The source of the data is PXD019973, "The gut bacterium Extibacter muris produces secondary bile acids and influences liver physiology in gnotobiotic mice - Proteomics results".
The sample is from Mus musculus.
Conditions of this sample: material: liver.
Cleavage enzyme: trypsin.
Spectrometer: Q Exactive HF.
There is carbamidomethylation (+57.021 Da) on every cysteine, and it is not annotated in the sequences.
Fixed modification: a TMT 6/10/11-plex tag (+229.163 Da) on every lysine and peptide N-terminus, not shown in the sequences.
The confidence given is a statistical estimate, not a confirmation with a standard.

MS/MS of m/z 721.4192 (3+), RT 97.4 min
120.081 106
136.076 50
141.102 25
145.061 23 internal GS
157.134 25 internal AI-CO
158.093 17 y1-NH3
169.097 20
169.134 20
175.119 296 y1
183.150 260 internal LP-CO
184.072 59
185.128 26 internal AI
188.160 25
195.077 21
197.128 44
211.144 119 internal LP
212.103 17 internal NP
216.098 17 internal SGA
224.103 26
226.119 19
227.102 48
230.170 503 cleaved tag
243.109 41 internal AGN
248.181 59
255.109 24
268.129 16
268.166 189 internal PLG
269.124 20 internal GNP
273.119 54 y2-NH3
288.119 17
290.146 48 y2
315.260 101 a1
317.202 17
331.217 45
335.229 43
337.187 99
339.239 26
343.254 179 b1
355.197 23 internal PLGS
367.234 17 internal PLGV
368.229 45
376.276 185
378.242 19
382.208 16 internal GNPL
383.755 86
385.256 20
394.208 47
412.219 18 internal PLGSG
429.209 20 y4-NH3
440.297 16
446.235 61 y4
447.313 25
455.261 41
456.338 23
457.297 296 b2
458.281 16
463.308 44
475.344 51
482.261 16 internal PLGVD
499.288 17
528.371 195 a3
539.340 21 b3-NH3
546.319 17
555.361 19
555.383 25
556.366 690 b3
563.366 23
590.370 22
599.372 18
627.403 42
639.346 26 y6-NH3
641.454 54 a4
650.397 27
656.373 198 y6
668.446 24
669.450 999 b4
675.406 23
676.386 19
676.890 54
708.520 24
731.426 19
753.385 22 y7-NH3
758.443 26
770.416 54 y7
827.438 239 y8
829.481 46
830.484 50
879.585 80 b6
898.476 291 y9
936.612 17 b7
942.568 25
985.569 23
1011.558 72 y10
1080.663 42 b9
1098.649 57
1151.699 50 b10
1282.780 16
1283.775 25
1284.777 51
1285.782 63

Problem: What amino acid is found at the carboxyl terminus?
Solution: Arginine, i.e. R.

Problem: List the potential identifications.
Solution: INVLPLGSGAIAGNPLGVDR
Confidence: very high
Next best: n/a

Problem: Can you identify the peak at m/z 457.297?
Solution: You are looking at b2 at m/z 457.297, which corresponds to the first 2 residues (IN), charge 1+.

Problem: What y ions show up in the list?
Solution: y1, y2, y4, y6, y7, y8, y9 and y10.